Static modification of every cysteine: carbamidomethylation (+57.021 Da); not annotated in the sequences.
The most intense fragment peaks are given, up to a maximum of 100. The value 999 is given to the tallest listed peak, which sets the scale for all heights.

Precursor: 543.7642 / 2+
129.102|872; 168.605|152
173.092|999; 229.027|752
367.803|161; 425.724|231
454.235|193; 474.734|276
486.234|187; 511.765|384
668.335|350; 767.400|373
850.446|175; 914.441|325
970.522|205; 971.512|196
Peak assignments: 173.09 y2 | 486.23 b9^2 | 511.77 precursor-CH4SO^2 | 668.34 b6 | 767.40 b7 | 850.45 b8-CH4SO | 914.44 b8
Best hit: KATTHEVM[+15.9949]GP
Confidence: 90%
Not ruled out: none found
Modifications: oxidation on M8
Chemical formula: C45H75N13O16S
Error: -3.4 ppm
Cleavages seen: 4 of 9
Source protein: Clathrin coat assembly protein AP180 (SNAP91, O60641)
Residues: 28-37
Precursor neutral mass: 1085.514 Da

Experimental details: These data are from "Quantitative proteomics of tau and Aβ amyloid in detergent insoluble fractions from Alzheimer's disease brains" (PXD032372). Source species: Homo sapiens. Sample details: material: frontal cortex; clinical group: Alzheimer's disease. Digestion: Lys-N. The peptide ions were fragmented by HCD; the mass spectrometer was Orbitrap Eclipse.